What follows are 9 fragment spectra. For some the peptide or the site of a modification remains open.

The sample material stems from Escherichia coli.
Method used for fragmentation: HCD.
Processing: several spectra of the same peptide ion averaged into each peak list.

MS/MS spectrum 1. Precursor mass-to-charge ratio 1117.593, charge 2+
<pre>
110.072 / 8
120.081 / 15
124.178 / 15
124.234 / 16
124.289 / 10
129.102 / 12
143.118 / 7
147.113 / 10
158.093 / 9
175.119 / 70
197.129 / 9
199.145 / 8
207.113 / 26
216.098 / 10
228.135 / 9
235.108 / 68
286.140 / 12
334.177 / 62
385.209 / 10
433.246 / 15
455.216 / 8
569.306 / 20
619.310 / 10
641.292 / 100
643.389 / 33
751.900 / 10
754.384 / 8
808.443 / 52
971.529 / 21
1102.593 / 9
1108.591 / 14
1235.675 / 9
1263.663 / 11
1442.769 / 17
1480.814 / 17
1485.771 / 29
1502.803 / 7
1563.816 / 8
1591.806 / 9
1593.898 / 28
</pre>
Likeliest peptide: SFVVADIPGLIEGAAEGAGLGIR and a sodium ion in place of a proton (+21.982 Da), position not fixed by the fragments
Confidence in the match: 90%
What each peak is:
- imm F, 120.081
- y1-NH3, 158.093
- y1, 175.119
- internal VV, 199.145
- a2, 207.113
- internal GLG, 228.135
- b2, 235.108
- b3, 334.177
- b4, 433.246
- b6, 641.292
- y7, 643.389
- y11, 971.529
- parent-H2O 2+, 1108.591
- a12, 1235.675
- b12, 1263.663
- y16, 1480.814
- a16, 1563.816
- b16, 1591.806
- y17, 1593.898

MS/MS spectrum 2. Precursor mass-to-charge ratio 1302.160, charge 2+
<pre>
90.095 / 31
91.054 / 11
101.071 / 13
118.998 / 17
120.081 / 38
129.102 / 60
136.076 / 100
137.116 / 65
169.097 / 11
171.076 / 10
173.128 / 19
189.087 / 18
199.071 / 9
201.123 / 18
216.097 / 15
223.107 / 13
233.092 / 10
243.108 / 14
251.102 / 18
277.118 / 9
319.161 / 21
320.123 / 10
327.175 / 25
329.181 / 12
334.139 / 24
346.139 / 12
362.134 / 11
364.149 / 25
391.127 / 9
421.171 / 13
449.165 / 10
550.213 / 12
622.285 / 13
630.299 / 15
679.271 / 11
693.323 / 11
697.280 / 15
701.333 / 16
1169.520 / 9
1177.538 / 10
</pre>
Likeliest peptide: SITDACIGWEDTDALLRQLANAVK
Confidence in the match: 60%
What each peak is:
- imm Q, 101.071
- y1-H2O, 129.102
- a2, 173.128
- b2, 201.123

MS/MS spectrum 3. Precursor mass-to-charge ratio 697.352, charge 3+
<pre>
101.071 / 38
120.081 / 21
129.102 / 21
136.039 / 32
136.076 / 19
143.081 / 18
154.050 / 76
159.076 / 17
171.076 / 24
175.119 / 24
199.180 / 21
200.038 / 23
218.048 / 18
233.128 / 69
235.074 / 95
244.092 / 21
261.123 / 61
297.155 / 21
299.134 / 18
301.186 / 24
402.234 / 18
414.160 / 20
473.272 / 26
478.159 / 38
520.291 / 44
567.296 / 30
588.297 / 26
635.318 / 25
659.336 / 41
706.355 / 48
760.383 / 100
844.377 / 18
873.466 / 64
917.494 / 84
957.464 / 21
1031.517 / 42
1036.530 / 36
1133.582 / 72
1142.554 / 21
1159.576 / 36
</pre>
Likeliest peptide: SAQQTDVNLPYITADATGPK
Confidence in the match: 99%
Bonds covered: 11 of 19 | Residues whose order the peaks leave open: S1-A2, Q3-N8, G18-K20
What each peak is:
- imm Q, 101.071
- y1-H2O, 129.102
- imm Y, 136.076
- b2, 159.076
- y3, 301.186
- y4, 402.234
- y5, 473.272
- y11 2+, 567.296
- y6, 588.297
- y7, 659.336
- y8, 760.383
- b8, 844.377
- y9, 873.466
- b9, 957.464
- y10, 1036.530
- y11, 1133.582

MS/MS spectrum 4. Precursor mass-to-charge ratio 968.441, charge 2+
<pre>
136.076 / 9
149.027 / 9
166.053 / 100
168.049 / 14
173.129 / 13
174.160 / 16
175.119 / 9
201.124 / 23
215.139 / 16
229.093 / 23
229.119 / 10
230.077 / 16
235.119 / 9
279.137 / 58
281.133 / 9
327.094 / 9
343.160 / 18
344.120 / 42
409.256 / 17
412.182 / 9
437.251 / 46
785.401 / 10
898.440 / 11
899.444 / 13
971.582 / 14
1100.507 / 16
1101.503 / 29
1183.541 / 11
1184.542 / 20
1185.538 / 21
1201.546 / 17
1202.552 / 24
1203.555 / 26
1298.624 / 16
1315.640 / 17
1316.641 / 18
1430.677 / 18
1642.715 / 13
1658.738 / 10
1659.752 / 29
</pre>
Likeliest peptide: SIVHPSYNSN[Deamidated]TLNNDIM[Oxidation]
Confidence in the match: 65%
Runners-up: SIVHPSYN[Deamidated]SNTLNNDIM[Oxidation] (25%)
The site of the modification is ambiguous.
What each peak is for the leading candidate:
- imm Y, 136.076
- y1, 166.053
- a2, 173.129
- b2, 201.124
- y2-CH4SO, 215.139
- internal NN, 229.093
- internal DI, 229.119
- internal ND, 230.077
- internal HP, 235.119
- y2, 279.137
- internal NDI, 343.160
- internal NND, 344.120
- a4, 409.256
- b4, 437.251
- b8, 898.440
- b8 M+1, 899.444
- b10, 1100.507
- b11-H2O, 1183.541
- b11, 1201.546
- b11 M+1, 1202.552
- b11 M+2, 1203.555

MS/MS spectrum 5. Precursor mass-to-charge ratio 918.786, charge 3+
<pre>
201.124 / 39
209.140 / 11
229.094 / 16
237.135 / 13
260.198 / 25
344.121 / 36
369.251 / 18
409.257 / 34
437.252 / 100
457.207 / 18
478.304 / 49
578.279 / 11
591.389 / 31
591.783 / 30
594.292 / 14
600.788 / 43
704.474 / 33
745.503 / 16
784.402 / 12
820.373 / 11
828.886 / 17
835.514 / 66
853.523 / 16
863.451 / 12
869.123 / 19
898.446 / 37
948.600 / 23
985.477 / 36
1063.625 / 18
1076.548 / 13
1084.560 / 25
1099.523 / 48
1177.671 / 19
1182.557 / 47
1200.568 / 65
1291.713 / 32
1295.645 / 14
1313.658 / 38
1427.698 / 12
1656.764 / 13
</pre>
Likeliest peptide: SIVHPSYNSNTLN[Deamidated]N[Deamidated]DIMLIKLKS[Phospho]A
Confidence in the match: 85%
Runners-up: SIVHPSYNSNT[Phospho]LN[Deamidated]N[Deamidated]DIMLIKLKSA (5%)
The site of the modification is ambiguous.
Bonds covered: 8 of 23 | Residues whose order the peaks leave open: S1-I2, V3-H4, P5-Y7, N13-A24
What each peak is for the leading candidate:
- b2, 201.124
- internal VH-CO, 209.140
- internal VH, 237.135
- a4, 409.257
- b4, 437.252
- b11-H2O 2+, 591.783
- b11 2+, 600.788
- b7, 784.402
- b8, 898.446
- b9, 985.477
- b10, 1099.523
- b11-H2O, 1182.557
- b11, 1200.568
- b12-H2O, 1295.645
- b12, 1313.658

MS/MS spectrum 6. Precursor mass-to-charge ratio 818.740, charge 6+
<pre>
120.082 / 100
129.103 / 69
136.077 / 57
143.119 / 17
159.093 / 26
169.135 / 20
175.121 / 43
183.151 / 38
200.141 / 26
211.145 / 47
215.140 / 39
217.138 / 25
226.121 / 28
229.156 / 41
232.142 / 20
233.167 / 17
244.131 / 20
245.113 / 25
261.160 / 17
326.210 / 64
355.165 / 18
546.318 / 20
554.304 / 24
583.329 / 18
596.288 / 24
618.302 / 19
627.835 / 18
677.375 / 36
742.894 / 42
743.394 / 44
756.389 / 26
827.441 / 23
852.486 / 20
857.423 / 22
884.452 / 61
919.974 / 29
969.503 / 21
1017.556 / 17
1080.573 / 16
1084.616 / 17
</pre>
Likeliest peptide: RRPVPVEGSEFVMPADAVIMAFGFN[Deamidated]PHGMPWLESHGVTVDKWGR
Confidence in the match: 90%
Bonds covered: 11 of 43 | Residues whose order the peaks leave open: R1-E10, P14-D16, I19-H35, G36-D40, K41-W42
What each peak is:
- imm F, 120.082
- imm W, 159.093
- y1, 175.121
- y2, 232.142
- internal PADA, 355.165
- y4, 546.318
- b10 2+, 554.304
- b11 2+, 627.835
- b12 2+, 677.375
- b13 2+, 742.894
- y6-NH3, 743.394
- b16 2+, 884.452
- b17 2+, 919.974
- b18 2+, 969.503
- y9, 1017.556

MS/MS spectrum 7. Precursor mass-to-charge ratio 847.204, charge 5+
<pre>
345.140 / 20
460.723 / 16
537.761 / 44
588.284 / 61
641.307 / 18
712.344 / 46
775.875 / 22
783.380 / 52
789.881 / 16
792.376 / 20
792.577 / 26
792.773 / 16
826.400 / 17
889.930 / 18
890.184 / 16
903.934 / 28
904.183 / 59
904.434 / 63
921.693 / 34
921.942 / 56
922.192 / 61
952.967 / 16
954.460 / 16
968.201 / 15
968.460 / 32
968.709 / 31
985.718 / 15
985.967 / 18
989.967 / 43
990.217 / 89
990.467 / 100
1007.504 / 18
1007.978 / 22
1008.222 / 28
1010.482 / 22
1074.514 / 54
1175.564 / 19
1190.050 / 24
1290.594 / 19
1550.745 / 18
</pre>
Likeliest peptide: SGEAGGITQHIGAYHVETEN[Deamidated]GMITFLDTPGHAAFTSMRAR
Confidence in the match: 60%
What each peak is:
- b4, 345.140
- b10-H2O 2+, 460.723
- b9-H2O, 783.380
- b16 2+, 789.881
- y37 5+, 792.577
- y37 5+ M+1, 792.773
- y9, 1010.482

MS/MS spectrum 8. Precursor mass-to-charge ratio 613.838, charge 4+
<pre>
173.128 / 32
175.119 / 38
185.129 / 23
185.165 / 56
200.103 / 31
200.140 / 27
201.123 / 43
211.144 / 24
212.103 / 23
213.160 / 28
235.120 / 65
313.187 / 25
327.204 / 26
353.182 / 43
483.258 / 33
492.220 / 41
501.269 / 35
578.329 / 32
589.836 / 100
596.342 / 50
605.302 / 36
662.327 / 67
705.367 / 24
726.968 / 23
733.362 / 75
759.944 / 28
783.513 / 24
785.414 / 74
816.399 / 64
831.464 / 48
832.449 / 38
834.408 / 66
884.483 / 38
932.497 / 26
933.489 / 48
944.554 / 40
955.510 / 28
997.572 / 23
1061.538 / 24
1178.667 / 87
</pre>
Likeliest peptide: RGDYLGATVQVIPHITN[Deamidated]AIKER
Confidence in the match: 55%
Runners-up: RGDYLGATVQ[Deamidated]VIPHITNAIKER (30%)
The site of the modification is ambiguous.
What each peak is for the leading candidate:
- y1, 175.119
- internal VQV, 327.204
- b4, 492.220
- b5, 605.302
- b6, 662.327
- a7, 705.367
- b7, 733.362
- b8-H2O, 816.399
- y7, 832.449
- b8, 834.408
- b9, 933.489
- b10, 1061.538

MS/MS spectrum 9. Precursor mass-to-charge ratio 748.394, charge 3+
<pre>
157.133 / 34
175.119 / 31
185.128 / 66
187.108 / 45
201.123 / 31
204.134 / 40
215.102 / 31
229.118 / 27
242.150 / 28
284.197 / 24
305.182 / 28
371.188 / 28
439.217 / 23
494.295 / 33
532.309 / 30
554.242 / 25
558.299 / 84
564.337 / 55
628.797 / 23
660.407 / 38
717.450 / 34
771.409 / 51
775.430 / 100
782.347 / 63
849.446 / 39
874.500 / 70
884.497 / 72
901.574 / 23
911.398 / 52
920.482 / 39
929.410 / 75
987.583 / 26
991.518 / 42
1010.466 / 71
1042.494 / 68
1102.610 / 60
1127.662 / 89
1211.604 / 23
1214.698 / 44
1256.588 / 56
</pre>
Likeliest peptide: SGGTDNHLFLVDLVDKNLTGK
Confidence in the match: 99%
Bonds covered: 11 of 20 | Residues whose order the peaks leave open: S1-L8, N17-L18, G20-K21
What each peak is:
- y2-NH3, 187.108
- y4-NH3 2+, 201.123
- y2, 204.134
- internal VD, 215.102
- internal DL, 229.118
- y3, 305.182
- y9 2+, 494.295
- y5, 532.309
- b12 2+, 628.797
- y6, 660.407
- y7, 775.430
- b8, 782.347
- y8, 874.500
- b9-H2O, 911.398
- b9, 929.410
- y9, 987.583
- b10, 1042.494
- y10, 1102.610
- b12, 1256.588